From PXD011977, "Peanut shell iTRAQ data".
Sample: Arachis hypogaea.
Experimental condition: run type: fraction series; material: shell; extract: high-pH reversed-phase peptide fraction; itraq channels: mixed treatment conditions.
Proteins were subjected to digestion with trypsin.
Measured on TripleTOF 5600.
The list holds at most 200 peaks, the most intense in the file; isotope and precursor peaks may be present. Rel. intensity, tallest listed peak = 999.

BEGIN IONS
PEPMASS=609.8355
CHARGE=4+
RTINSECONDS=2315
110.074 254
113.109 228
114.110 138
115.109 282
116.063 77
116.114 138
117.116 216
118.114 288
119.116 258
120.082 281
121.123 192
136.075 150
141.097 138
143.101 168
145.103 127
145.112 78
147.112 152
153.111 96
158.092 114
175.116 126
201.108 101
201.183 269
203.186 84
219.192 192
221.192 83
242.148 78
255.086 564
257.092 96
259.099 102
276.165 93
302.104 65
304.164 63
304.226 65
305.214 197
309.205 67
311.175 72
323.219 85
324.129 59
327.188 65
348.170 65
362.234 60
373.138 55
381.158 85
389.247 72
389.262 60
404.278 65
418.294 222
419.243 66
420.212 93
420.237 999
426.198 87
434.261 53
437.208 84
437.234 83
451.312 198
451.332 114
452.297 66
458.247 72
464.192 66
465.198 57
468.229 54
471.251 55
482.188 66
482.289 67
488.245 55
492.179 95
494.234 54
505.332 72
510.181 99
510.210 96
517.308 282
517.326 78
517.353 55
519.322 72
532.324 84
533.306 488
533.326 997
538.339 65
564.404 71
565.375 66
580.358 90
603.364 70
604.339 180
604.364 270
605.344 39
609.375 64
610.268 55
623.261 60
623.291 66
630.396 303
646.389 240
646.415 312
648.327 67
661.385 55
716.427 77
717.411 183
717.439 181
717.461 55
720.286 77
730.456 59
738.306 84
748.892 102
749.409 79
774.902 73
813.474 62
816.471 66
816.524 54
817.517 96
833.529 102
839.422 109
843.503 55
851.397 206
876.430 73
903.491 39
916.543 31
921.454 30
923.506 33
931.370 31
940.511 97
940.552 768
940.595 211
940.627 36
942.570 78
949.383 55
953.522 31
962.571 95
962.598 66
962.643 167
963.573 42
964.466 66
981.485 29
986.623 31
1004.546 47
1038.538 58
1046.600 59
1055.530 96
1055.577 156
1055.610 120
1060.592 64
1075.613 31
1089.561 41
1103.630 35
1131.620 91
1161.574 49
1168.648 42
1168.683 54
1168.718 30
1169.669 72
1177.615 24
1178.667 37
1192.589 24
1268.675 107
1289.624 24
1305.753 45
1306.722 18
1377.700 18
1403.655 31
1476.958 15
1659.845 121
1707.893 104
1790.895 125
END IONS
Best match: (+304.21)-N(+0.98)LILQ(+0.98)GDAHIDPNVLQLTR
Confidence in the match: near certain
Other candidates: none close
Explained intensity: 39%
Observed mass: 2435.313 Da
Order not fixed by the main ion series: G6-D7
Assigned peaks:
| m/z | ion |
|---|---|
| 110.074 | H immonium |
| 113.109 | reporter |
| 114.110 | reporter |
| 115.109 | reporter |
| 116.114 | reporter |
| 117.116 | reporter |
| 118.114 | reporter |
| 119.116 | reporter |
| 158.092 | y1-NH3 |
| 175.116 | y1 |
| 276.165 | y2 |
| 324.129 | int. DAH |
| 389.247 | y3 |
| 420.237 | b1 |
| 426.198 | int. DPNV |
| 437.208 | int. DAHI |
| 505.332 | a2 |
| 517.308 | y4 |
| 533.326 | b2 |
| 630.396 | y5 |
| 646.415 | b3 |
| 748.892 | b11++ |
| 774.902 | y14++ |
| 839.422 | y15++ |
| 843.503 | y7 |
| 940.552 | y8 |
| 1038.538 | y9-NH3 |
| 1055.577 | y9 |
| 1060.592 | b7 |
| 1131.620 | b8 |
| 1168.648 | y10 |
| 1268.675 | b9 |
| 1659.845 | y15-H2O |
| 1707.893 | b13 |
| 1790.895 | y16 |